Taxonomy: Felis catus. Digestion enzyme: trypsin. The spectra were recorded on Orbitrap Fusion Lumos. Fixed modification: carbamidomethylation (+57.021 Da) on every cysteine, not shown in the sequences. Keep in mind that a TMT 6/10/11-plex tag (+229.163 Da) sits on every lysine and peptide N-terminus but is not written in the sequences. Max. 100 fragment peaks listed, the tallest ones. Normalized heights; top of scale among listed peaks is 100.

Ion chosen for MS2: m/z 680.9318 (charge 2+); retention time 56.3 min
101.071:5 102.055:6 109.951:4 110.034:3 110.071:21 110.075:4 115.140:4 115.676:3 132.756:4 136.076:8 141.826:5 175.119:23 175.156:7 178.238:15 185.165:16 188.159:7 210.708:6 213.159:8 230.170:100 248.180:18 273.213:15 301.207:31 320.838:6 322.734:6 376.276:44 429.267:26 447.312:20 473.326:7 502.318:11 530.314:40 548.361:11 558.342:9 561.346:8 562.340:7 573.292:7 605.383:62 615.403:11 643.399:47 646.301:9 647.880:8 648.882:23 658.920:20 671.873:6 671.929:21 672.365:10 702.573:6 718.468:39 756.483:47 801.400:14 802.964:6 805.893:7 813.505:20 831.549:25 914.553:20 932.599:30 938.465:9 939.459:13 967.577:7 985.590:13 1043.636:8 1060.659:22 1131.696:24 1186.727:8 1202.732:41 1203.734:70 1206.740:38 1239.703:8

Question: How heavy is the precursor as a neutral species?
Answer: 1359.849 Da. Working: subtract the proton mass 1.00728 from the m/z, then multiply by 2.

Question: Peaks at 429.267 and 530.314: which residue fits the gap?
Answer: Taking the difference yields 101.047, in agreement with threonine (T), residue mass 101.048.

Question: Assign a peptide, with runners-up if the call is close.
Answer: AQTLLGTAK, confident

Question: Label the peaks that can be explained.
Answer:
101.071 Q immonium
230.170 intact tag
273.213 a1
301.207 b1
376.276 y1
429.267 b2
447.312 y2
502.318 a3
530.314 b3
548.361 y3
605.383 y4
615.403 a4
643.399 b4
671.929 prec-H2O++
718.468 y5
756.483 b5
813.505 b6
831.549 y6
914.553 b7
932.599 y7
967.577 b8-H2O
985.590 b8
1043.636 y8-NH3
1060.659 y8

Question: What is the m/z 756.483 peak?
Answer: The ion at m/z 756.483 is b5, corresponding to the first 5 residues (AQTLL), charge 1+.

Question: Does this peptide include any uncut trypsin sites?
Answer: None.